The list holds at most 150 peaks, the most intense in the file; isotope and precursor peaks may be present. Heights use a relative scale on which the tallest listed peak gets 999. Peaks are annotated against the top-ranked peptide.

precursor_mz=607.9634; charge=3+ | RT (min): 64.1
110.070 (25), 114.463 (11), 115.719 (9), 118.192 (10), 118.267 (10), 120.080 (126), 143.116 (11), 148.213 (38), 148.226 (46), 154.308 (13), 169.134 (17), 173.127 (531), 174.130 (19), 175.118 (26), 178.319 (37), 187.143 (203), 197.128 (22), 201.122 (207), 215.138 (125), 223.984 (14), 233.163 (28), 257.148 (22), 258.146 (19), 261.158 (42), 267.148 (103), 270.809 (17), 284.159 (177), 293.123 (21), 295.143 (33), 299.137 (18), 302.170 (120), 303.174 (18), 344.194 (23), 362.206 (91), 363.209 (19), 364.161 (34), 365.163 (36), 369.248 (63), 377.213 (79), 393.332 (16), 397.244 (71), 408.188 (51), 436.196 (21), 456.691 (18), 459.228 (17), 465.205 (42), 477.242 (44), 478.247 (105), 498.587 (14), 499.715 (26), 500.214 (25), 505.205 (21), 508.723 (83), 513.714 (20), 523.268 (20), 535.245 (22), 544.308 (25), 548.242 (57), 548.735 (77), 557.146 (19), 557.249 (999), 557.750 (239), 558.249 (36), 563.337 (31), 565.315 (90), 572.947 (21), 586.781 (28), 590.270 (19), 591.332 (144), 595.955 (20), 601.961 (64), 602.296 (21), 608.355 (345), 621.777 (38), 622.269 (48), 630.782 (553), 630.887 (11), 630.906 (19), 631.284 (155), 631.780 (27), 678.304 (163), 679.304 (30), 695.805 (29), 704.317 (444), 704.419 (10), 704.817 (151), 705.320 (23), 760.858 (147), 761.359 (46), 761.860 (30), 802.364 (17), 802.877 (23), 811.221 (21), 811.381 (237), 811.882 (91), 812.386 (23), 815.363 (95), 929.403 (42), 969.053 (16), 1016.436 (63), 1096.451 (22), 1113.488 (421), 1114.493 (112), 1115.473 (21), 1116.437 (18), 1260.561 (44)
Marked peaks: 175.118 (y1); 377.213 (y3); 678.304 (y6); 815.363 (y7); 408.188 (y7^2+); 929.403 (y8); 465.205 (y8^2+); 1016.436 (y9); 508.723 (y9^2+); 1113.488 (y10); 557.249 (y10^2+); 1260.561 (y11); 630.782 (y11^2+); 704.317 (y12^2+); 760.858 (y13^2+); 811.381 (y14^2+); 201.122 (b2); 302.170 (b3); 456.691 (y8-NH3^2+); 499.715 (y9-H2O^2+); 548.242 (y10-H2O^2+); 548.735 (y10-NH3^2+); 621.777 (y11-H2O^2+); 622.269 (y11-NH3^2+); 695.805 (y12-NH3^2+); 284.159 (b3-H2O); 397.244 (b4-H2O); 544.308 (b5-H2O); 173.127 (a2); 601.961 (precursor-H2O^3+); 187.143 (int LT-CO); 197.128 (int LT-H2O); 215.138 (int LT); 233.163 (int LF-CO); 261.158 (int LF); 267.148 (int FF-CO); 295.143 (int FF); 299.137 (int PSN); 344.194 (int TLF-H2O); 362.206 (int TLF); 436.196 (int PSNH); 110.070 (H immonium); 120.080 (F immonium); 174.130 (a2 isotope); 303.174 (b3 isotope); 363.209 (int TLF isotope); 500.214 (y9-H2O^2+ isotope); 557.750 (y10^2+ isotope); 558.249 (y10^2+ 2nd isotope); 602.296 (precursor-H2O^3+ isotope); 631.284 (y11^2+ isotope); 631.780 (y11^2+ 2nd isotope); 679.304 (y6 isotope); 704.817 (y12^2+ isotope); 705.320 (y12^2+ 2nd isotope); 761.359 (y13^2+ isotope); 761.860 (y13^2+ 2nd isotope); 811.882 (y14^2+ isotope); 812.386 (y14^2+ 2nd isotope); 1114.493 (y10 isotope)
What it could be:
- SLTLFFPSNHGEDTTR (confidence 0.99)
Theoretical neutral mass: 1820.8693 Da
Precursor error: -0.5 ppm
Matched intensity: 81%
Bonds covered: 11 of 15

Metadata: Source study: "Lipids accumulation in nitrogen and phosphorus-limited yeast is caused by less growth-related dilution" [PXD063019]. The study's record names Yarrowia lipolytica and Rhodotorula toruloides. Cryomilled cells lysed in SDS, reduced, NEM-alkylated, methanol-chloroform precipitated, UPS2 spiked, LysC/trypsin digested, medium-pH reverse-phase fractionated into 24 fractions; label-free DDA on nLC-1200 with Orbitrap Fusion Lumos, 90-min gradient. Recorded for this sample: strain: IFO0880; material: cells; method: label-free data-dependent acquisition, Orbitrap Fusion Lumos. Protein digestion was performed with trypsin. For these spectra the fragmentation method was HCD.